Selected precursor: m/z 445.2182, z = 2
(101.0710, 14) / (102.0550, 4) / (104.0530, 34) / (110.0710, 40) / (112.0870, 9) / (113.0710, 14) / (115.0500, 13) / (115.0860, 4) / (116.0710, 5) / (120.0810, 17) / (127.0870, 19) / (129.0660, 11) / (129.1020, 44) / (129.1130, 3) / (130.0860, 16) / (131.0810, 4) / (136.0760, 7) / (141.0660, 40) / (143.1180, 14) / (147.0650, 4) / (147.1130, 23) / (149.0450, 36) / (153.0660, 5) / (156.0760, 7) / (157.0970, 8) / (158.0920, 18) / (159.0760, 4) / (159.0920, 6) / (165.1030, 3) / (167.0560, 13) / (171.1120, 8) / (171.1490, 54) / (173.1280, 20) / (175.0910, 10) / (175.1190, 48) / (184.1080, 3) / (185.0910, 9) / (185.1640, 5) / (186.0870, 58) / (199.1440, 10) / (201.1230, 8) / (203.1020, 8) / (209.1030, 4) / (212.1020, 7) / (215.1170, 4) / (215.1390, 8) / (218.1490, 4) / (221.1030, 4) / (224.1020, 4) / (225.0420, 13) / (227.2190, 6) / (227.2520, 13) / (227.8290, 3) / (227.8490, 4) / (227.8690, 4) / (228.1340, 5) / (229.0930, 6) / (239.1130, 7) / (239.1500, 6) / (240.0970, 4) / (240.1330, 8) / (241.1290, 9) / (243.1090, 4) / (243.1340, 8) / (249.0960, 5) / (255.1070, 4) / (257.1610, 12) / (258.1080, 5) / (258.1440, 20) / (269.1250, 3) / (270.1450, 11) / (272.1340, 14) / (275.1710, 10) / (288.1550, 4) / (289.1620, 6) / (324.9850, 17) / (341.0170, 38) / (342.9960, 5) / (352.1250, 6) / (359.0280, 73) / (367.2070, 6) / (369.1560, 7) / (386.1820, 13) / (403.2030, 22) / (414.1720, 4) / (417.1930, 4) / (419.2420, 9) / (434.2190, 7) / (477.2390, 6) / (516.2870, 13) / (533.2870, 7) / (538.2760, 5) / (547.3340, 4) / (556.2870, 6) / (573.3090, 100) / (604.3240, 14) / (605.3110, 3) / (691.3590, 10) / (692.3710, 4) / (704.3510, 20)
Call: GGAMGINNR
Posterior probability: 99%
Modifications: none
Chemical formula: C34H60N14O12S
Precursor mass error: -2.0 ppm
From protein: Non-POU domain-containing octamer-binding protein (NONO, Q15233)
Protein positions: 390-398
Protein's organism: Homo sapiens
Measured neutral mass: 888.422 Da
Stretches of unproven order: none
Peaks accounted for:
| m/z | ion |
|---|---|
| 175.1190 | y1 |
| 289.1620 | y2 |
| 403.2030 | y3 |
| 516.2870 | y4 |
| 573.3090 | y5 |
| 704.3510 | y6 |
| 115.0500 | b2 |
| 186.0870 | b3 |
| 272.1340 | y2-NH3 |
| 386.1820 | y3-NH3 |
| 556.2870 | y5-NH3 |
| 158.0920 | a3 |
| 104.0530 | imm. M |
| 112.0870 | imm. R-NH3 |
| 129.1130 | imm. R |

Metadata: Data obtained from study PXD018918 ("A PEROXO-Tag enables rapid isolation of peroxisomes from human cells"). Organism: Homo sapiens. Sample details: strain: HEK293T; material: whole-cell lysate; extract: none (whole-cell digest); pool: Control-PEROXO and HA-PEROXO cells combined, high pH fractionated. Digestion protease: trypsin. Note that the instrument was Q Exactive HF-X.